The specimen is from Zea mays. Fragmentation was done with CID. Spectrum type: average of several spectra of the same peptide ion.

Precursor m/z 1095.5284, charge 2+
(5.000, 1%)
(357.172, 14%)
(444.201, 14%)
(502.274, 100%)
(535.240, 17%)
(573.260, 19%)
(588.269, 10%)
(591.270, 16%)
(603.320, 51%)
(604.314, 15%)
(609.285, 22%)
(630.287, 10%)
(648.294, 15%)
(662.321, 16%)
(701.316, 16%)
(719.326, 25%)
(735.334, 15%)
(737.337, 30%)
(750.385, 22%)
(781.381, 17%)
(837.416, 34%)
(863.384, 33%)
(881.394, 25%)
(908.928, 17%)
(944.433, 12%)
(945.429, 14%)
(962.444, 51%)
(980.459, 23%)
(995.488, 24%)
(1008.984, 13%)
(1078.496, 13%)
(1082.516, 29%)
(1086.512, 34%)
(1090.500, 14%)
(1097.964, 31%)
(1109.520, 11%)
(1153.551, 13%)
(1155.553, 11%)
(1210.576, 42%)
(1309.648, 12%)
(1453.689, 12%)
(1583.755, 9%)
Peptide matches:
- SSTVSFGAGSVGASSASFTPMVR - 0.99
Modified residues: none | Formula: C93H148N26O33S | Share of listed intensity explained: 73% | Residues the ladder does not order: S1-F6, G7-A8, G9-S10, S15-A16, P20-R23
Fragment ions:
b4-18: 357.17
b5-18: 444.20
y4: 502.27
b6-18: 591.27
y5: 603.32
y5 isotope: 604.31
b6: 609.29
b7-18: 648.29
b8-18: 719.33
b8: 737.34
y6: 750.39
y7: 837.42
b10-18: 863.38
b10: 881.39
b11-18: 962.44
b11: 980.46
y9: 995.49
y10: 1082.52
precursor-18^2+: 1086.51
b13-18: 1090.50
y11: 1153.55
y12: 1210.58
y13: 1309.65
y15: 1453.69